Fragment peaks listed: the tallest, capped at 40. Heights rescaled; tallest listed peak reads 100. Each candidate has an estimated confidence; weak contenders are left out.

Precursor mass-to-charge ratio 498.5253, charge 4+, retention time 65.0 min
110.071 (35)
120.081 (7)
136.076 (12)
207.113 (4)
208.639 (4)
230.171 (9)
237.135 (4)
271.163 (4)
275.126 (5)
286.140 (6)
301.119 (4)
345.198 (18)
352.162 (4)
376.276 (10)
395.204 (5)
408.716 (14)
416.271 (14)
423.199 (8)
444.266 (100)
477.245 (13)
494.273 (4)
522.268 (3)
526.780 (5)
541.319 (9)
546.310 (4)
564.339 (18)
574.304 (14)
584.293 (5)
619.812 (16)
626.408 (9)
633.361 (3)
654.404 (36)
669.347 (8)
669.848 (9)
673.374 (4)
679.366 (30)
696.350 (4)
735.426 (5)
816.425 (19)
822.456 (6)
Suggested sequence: (+229.16)-DVPLVADVHHN(+0.98)GMK(+229.16) (99%)
PTMs: a TMT 6/10/11-plex tag on the N-terminus, deamidation on N11 and a TMT 6/10/11-plex tag on K14; Molecular formula: C82[13C]8H145N21[15N]2O25S; Calculated monoisotopic mass: 1990.0712 Da; Intensity explained: 83%; Cleavages seen: 12 of 13; Protein match: 4-hydroxy-3-methylbut-2-en-1-yl diphosphate synthase (ferredoxin) (ispG, Q31QC4); Location: 96-109; Organism: Synechococcus elongatus; Precursor neutral mass: 1990.072 Da; Order not fixed by the main ion series: G12-M13
Peaks accounted for: b2 = 444.266, b4 = 654.404, immonium H = 110.071, y4 = 679.366, y5 = 816.425, y3 = 564.339, b1 = 345.198, y9++ = 619.812, y5++ = 408.716, a2 = 416.271, y6++ = 477.245, y1 = 376.276, intact tag = 230.171, b3 = 541.319, a4 = 626.408, y10++ isotope = 669.848, y10++ = 669.347, internal ADVH = 423.199, internal VAD = 286.140, y8++ = 584.293, y7++ = 526.780, internal HH = 275.126, internal DVH = 352.162, parent-NH3++++ = 494.273, internal VH = 237.135

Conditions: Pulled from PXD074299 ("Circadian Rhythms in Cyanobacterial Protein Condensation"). Sample organism: Synechococcus elongatus PCC 7942 = FACHB-805. Enzyme used for proteolysis: trypsin. MS2 spectra: HCD, acquired on Orbitrap Fusion Lumos.